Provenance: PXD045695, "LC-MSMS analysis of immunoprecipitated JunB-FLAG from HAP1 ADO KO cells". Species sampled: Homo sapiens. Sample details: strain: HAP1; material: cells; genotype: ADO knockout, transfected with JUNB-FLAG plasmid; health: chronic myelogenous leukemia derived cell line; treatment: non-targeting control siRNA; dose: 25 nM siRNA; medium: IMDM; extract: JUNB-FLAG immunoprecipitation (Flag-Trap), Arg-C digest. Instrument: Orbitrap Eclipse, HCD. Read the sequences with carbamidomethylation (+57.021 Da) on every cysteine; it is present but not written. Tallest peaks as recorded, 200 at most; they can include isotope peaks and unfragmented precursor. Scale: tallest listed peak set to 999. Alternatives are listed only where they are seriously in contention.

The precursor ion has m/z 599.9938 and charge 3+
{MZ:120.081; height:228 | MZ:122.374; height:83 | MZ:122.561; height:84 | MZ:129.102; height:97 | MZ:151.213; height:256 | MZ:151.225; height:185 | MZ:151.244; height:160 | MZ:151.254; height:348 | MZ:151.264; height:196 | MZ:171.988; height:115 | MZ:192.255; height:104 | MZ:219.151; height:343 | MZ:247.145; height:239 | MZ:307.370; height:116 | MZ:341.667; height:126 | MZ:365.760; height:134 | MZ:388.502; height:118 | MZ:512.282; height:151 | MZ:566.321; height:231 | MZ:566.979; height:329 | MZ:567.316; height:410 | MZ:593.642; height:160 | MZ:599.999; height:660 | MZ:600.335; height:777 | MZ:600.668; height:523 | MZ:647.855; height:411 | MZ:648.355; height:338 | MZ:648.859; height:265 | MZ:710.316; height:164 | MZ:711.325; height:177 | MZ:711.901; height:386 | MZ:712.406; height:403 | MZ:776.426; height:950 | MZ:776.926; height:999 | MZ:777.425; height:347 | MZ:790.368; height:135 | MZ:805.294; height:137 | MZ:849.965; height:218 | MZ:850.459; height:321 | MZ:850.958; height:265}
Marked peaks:
566.321 y10(2+)
647.855 y11(2+)
711.901 y12(2+)
776.426 y13(2+)
849.965 y14(2+)
566.979 y14(3+)
247.145 b2
219.151 a2
599.999 parent(3+)
120.081 Imm-F
567.316 y14(3+)+i
600.335 parent(3+)+i
600.668 parent(3+)+2i
648.355 y11(2+)+i
648.859 y11(2+)+2i
712.406 y12(2+)+i
776.926 y13(2+)+i
777.425 y13(2+)+2i
850.459 y14(2+)+i
850.958 y14(2+)+2i
Proposed peptide: VFEKYGRVGDVYIPR
Match probability: 90%
Elemental formula: C84H128N22O22 | Precursor mass error: +1.2 ppm | Share of listed intensity explained: 74% | Bond coverage: 5 of 14 | Stretches of unproven order: G6-R15